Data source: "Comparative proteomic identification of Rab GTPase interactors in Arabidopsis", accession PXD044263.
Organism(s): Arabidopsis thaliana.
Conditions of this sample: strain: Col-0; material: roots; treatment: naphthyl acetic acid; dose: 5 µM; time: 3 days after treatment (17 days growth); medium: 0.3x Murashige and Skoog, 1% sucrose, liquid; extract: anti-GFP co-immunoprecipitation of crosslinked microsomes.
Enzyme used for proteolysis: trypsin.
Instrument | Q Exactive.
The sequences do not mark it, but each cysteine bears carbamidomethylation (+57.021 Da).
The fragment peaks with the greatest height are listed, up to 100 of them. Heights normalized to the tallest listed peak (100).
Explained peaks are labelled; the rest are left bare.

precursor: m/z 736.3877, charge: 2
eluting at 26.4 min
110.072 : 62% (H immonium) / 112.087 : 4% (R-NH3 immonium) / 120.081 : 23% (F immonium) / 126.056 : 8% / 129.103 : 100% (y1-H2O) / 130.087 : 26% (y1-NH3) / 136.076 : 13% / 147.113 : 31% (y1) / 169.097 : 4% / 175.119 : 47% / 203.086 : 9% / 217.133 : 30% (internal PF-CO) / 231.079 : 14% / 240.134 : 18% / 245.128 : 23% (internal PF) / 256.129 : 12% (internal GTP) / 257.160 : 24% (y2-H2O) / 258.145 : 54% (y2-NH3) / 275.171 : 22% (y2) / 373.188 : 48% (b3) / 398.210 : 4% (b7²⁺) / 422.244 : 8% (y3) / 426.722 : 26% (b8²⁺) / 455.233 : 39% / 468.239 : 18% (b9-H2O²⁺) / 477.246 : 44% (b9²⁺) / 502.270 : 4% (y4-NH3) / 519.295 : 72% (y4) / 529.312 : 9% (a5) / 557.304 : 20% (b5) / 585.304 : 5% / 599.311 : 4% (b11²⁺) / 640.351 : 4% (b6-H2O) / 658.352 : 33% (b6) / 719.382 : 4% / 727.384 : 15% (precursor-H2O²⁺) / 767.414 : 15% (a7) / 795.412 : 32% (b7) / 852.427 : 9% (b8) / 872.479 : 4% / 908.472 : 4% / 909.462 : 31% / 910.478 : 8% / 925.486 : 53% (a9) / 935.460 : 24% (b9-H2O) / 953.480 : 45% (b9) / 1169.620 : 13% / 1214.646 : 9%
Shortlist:
- RSEAITHGTPFQK 0.99
Share of listed intensity explained: 80%
Backbone bonds with an ion: 9 of 12
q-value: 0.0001